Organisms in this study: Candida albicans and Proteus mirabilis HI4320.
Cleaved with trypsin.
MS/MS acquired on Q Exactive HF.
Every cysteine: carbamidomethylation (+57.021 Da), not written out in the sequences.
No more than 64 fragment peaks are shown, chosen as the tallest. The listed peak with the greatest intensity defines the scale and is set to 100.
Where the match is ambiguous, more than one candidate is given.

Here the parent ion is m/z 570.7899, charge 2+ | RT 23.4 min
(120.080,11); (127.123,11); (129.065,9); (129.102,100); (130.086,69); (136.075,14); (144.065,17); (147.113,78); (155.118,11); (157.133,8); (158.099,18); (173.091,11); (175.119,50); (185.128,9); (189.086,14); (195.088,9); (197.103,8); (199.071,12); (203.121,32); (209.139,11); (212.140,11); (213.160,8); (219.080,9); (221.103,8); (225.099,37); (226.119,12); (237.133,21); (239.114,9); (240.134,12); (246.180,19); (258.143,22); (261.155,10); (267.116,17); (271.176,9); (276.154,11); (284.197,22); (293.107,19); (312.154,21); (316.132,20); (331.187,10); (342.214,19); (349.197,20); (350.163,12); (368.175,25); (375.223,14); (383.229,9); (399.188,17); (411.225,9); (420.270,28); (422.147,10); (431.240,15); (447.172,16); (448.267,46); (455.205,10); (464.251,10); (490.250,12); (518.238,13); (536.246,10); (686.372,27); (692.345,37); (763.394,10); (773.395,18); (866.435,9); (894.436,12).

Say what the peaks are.
147.113: y1
276.154: y2
375.223: y3
490.250: y4
686.372: y6
773.395: y7
368.175: b3
455.205: b4
129.102: y1-H2O
130.086: y1-NH3
258.143: y2-H2O
350.163: b3-H2O
203.121: a2
312.154: int(PVD)
399.188: int(SPVD)
411.225: int(PVDV)

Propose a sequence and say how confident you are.
MVHSPVDVEK - 99%